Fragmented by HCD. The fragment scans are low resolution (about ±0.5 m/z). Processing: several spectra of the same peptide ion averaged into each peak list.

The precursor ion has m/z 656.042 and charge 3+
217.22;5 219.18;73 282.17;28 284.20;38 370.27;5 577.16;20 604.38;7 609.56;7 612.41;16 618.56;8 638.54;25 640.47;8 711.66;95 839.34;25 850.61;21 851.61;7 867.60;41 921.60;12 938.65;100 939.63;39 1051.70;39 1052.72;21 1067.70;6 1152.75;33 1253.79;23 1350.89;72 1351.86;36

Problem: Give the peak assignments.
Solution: y2 +HK (284.20); y5 +ILQ (638.54); y6^2+ +T (370.27); y7 +Q (867.60); y8 +A (938.65); y9 +L (1051.70); y10 +T (1152.75); y10^2+ (577.16); y11 +T (1253.79); y12 +P (1350.89); y13^2+ +A (711.66); y16^2+ +VGV (839.34); y7-NH3 (850.61); y8-NH3 (921.60); y11-H2O^2+ (618.56); y7-NH3 iso1 (851.61); y8 iso1 (939.63); y9 iso1 (1052.72); y12 iso1 (1351.86)

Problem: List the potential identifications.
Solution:
1) AAFVGVAPTTLAQTILQHK (99%)

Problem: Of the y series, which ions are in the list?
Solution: y2, y5, y6, y7, y8, y9, y10, y11, y12, y13 and y16.

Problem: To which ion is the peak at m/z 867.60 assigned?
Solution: m/z 867.60 is labelled y7, which refers to the last 7 residues (QTILQHK), charge 1+.